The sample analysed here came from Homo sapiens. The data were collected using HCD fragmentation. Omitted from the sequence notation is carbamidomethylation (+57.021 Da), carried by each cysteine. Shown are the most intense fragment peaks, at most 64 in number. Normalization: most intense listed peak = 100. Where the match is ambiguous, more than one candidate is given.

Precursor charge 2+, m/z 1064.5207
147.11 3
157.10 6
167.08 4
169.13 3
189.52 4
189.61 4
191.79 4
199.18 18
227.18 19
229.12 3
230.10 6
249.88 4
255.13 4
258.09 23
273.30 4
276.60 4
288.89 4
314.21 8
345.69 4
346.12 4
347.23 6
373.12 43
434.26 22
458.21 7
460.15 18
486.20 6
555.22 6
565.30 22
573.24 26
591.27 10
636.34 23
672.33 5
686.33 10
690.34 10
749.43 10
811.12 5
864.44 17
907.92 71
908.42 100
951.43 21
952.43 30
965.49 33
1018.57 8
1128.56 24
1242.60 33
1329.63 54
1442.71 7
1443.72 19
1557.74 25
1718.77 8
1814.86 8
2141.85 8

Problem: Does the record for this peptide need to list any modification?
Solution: No, there is none to report.

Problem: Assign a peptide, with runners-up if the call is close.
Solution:
- ILSPCDLSNYTDLAMSTVK: very high

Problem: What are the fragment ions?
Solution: 147.11 y1, 199.18 a2, 227.18 b2, 229.12 int DL, 230.10 int PC-CO, 258.09 int PC, 314.21 b3, 347.23 y3, 373.12 int PCD, 434.26 y4, 458.21 int LSPC, 460.15 int SPCD, 486.20 int PCDL, 565.30 y5, 573.24 int PCDLS, 636.34 y6, 686.33 b6, 749.43 y7, 864.44 y8, 907.92 y16 2+, 908.42 y16 2+ iso1, 951.43 y17 2+, 965.49 y9, 1128.56 y10, 1242.60 y11, 1329.63 y12, 1442.71 y13, 1557.74 y14, 1814.86 y16